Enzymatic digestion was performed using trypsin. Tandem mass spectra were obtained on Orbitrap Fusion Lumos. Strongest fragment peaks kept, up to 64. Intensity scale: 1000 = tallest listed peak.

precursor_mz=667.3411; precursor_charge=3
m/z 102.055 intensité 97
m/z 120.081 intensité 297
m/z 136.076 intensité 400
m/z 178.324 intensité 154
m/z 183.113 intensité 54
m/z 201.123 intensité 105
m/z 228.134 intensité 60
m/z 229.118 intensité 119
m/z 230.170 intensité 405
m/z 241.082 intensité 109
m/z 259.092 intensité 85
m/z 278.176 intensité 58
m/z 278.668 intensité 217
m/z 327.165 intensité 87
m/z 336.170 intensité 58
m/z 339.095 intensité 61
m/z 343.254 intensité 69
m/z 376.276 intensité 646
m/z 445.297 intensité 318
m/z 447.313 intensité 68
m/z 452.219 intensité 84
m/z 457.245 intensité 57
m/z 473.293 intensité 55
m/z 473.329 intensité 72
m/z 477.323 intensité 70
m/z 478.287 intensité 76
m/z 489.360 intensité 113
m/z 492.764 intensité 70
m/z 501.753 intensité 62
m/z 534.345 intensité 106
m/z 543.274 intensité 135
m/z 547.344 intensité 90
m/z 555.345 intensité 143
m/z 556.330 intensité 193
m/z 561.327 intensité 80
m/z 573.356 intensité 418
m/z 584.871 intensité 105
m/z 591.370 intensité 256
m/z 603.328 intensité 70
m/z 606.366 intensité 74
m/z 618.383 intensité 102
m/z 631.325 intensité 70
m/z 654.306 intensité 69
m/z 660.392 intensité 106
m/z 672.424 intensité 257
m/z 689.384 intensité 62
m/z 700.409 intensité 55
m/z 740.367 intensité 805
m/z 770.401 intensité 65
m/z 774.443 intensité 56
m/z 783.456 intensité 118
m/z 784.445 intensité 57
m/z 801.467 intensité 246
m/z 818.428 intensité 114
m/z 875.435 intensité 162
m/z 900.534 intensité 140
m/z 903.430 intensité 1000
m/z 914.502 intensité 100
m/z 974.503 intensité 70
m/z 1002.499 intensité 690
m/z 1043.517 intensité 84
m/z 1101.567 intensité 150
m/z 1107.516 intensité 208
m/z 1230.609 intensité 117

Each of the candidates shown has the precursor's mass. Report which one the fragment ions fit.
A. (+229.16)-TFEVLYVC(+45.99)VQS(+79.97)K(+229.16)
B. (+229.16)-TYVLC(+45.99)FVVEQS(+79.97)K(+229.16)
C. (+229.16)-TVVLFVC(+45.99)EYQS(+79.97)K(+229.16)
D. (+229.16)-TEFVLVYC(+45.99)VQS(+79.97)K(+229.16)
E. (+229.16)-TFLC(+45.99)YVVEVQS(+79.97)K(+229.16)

Candidate E. Matched b and y ions stand at 6 for A, 5 for B, 3 for C, 5 for D and 11 for E.

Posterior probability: 0.99
Marked peaks: 102.055 is imm. E, 120.081 is imm. F, 136.076 is imm. Y, 201.123 is int(VE-CO), 228.134 is int(VQ), 229.118 is int(VE), 230.170 is tag ion, 327.165 is y3-H2O^2, 336.170 is y3^2, 376.276 is y1, 445.297 is y2-H3PO4, 478.287 is b2, 543.274 is y2, 573.356 is b3-H2O, 591.370 is b3, 654.306 is y3-NH3, 672.424 is y4-H3PO4, 740.367 is b4, 770.401 is y4, 801.467 is y5-H3PO4, 875.435 is a5, 900.534 is y6-H3PO4, 903.430 is b5, 974.503 is a6, 1002.499 is b6, 1101.567 is b7, 1230.609 is b8